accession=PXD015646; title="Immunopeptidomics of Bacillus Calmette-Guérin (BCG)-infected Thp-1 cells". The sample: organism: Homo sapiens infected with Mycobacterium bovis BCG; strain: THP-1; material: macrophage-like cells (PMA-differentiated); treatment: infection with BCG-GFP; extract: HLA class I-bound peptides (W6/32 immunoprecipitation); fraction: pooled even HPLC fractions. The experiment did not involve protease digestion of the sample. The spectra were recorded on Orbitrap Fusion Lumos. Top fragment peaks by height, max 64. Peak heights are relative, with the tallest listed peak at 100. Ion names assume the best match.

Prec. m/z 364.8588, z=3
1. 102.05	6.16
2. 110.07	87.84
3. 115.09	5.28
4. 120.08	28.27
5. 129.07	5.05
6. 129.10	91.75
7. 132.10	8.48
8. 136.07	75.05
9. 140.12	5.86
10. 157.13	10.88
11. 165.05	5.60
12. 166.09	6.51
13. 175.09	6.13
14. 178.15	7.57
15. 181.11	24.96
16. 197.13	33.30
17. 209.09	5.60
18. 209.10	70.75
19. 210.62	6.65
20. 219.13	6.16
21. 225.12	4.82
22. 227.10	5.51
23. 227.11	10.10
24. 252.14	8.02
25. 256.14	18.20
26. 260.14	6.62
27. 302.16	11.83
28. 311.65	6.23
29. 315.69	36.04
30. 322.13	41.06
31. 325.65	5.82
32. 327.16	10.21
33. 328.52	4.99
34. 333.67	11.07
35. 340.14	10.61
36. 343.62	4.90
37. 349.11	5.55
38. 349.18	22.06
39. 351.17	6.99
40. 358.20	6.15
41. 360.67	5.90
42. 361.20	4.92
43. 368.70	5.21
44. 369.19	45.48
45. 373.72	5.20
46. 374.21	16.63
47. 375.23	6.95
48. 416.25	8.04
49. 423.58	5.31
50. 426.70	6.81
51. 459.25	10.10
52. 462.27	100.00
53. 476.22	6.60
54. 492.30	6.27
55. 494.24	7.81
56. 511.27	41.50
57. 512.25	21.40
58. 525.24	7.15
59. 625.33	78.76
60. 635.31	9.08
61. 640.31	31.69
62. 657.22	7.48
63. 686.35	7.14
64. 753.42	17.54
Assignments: 132.10 y1 +L, 219.13 y2 +S, 375.23 y3 +R, 462.27 y4 +S, 625.33 y5 +Y, 753.42 y6 +K, 209.10 b2 +HA, 340.14 b3 +M, 358.20 y3-NH3, 368.70 y6-NH3++, 322.13 b3-H2O, 181.11 a2, 260.14 int. MK, 494.24 int. AMKY, 110.07 Imm-H, 136.07 Imm-Y
Peptide: HAMKYSRSL
Assignment confidence: very strong
PTMs: none
Elemental formula: C47H77N15O13S
Calculated mass: 1091.5546 Da
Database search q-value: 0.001
Protein match: AF4/FMR2 family member 2 (AFF2, P51816)
Position in protein: 1177-1185
Measured neutral mass: 1091.555 Da
Order not fixed by the main ion series: H1-A2